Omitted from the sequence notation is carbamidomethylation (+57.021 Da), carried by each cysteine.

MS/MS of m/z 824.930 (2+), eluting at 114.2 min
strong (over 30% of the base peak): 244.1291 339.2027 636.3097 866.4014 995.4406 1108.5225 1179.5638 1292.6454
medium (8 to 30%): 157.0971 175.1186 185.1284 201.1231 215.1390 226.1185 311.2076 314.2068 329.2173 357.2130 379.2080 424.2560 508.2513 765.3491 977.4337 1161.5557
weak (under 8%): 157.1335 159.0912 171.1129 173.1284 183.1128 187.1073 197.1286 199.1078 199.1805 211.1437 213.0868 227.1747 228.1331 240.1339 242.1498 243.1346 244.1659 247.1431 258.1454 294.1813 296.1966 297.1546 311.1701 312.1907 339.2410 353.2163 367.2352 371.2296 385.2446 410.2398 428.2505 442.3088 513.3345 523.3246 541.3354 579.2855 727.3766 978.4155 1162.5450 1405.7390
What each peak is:
y(1) +R: 175.1186
y(3) +GF: 379.2080
y(4) +E: 508.2513
y(5) +A: 579.2855
y(6) +G: 636.3097
y(7) +E: 765.3491
y(8) +T: 866.4014
y(9) +E: 995.4406
y(10) +L: 1108.5225
y(11) +A: 1179.5638
y(12) +I: 1292.6454
y(13) +L: 1405.7390
b(2) +GV: 157.0971
b(3) +S: 244.1291
b(4) +L: 357.2130
b(6) +IA: 541.3354
y(9)-H2O: 977.4337
y(9)-NH3: 978.4155
y(11)-H2O: 1161.5557
y(11)-NH3: 1162.5450
b(3)-H2O: 226.1185
b(4)-H2O: 339.2027
b(6)-H2O: 523.3246
a(4): 329.2173
IA-CO internal: 157.1335
SL-CO internal: 173.1284
SL-H2O internal: 183.1128
IA internal: 185.1284
VS internal: 187.1073
LI-CO internal: 199.1805
SL internal: 201.1231
LE-CO internal: 215.1390
LI internal: 227.1747
LE internal: 243.1346
SLI-H2O internal: 296.1966
SLI internal: 314.2068
SLIA internal: 385.2446
Candidates:
1. GVSLIALETEGAEGFR: very high
Monoisotopic mass: 1647.8468 Da | Backbone bonds with an ion: 13 of 15 | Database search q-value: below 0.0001 | Organism: Ruegeria pomeroyi

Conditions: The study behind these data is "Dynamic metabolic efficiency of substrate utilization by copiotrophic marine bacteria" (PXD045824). The study's record names Alteromonas macleodii and Ruegeria pomeroyi DSS-3. Digestion of the proteins employed trypsin. Tandem mass spectra were obtained on Orbitrap Fusion.